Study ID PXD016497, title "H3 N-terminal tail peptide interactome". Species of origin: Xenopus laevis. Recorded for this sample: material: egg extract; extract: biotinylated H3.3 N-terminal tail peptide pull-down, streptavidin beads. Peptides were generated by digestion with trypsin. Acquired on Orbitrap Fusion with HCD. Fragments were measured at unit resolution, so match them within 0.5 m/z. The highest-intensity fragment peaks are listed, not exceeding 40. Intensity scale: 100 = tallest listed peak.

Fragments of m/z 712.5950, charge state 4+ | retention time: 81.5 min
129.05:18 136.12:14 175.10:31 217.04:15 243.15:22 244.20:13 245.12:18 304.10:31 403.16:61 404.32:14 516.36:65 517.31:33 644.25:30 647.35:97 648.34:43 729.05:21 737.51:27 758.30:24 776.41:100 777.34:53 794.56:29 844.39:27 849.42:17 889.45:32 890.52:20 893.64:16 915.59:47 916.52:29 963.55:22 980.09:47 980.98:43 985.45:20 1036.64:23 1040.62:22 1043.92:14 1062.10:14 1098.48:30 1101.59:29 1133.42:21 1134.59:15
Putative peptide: KEEQELSEEDKQLQDELEMLVER
Reliability: secure, 99%
Molecular formula: C118H195N31O48S
Error: +0.6 ppm
Matched intensity: 65%
Neutral mass: 2846.351 Da
Stretches of unproven order: K1-E5, L6-S7, E8-Q12, L13-Q14
What each peak is:
175.10	y1+
304.10	y2+
403.16	y3+
404.32	y3+ isotope
516.36	y4+
644.25	b5+
647.35	y5+
648.34	y5+ isotope
737.51	b12++
758.30	y6-H2O+
776.41	y6+
777.34	y6+ isotope
844.39	b7+
889.45	y7+
890.52	y7+ isotope
915.59	b15++
980.09	b16++
1036.64	b17++
1133.42	y9+
1134.59	y9+ isotope